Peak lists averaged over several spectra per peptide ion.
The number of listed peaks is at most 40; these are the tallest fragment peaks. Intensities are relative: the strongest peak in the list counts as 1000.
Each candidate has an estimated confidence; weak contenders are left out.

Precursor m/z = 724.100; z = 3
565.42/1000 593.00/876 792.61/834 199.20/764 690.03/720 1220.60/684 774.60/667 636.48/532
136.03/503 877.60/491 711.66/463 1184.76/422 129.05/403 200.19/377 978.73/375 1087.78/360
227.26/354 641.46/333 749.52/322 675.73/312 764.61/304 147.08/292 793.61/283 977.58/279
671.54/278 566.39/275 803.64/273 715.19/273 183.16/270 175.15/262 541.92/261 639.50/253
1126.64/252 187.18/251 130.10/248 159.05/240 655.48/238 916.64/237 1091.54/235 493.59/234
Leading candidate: GARPPLLSPPPPIGALAPPPVR - very high
Mods: none | Calculated monoisotopic mass: 2169.2786 Da
Fragment assignments:
565.42/1000 [y(5)] 593.00/876 [y(12)²⁺] 792.61/834 [b(8)] 199.20/764 [?] 690.03/720 [y(14)²⁺] 1220.60/684 [?] 774.60/667 [?] 636.48/532 [y(6)]
136.03/503 [?] 877.60/491 [y(9)] 711.66/463 [b(15)²⁺] 1184.76/422 [y(12)] 129.05/403 [b(2)] 200.19/377 [?] 978.73/375 [?] 1087.78/360 [y(11)]
227.26/354 [?] 641.46/333 [y(13)²⁺] 749.52/322 [y(7)] 675.73/312 [b(14)²⁺ or y(20)-H2O³⁺] 764.61/304 [?] 147.08/292 [?] 793.61/283 [b(8)+i] 977.58/279 [?]
671.54/278 [?] 566.39/275 [y(5)+i] 803.64/273 [b(17)²⁺] 715.19/273 [?] 183.16/270 [?] 175.15/262 [y(1)] 541.92/261 [?] 639.50/253 [?]
1126.64/252 [?] 187.18/251 [?] 130.10/248 [?] 159.05/240 [?] 655.48/238 [?] 916.64/237 [?] 1091.54/235 [?] 493.59/234 [?]

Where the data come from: The biological material was derived from Zea mays. These are HCD spectra. Fragment masses are of low resolution, good to about 0.5 m/z.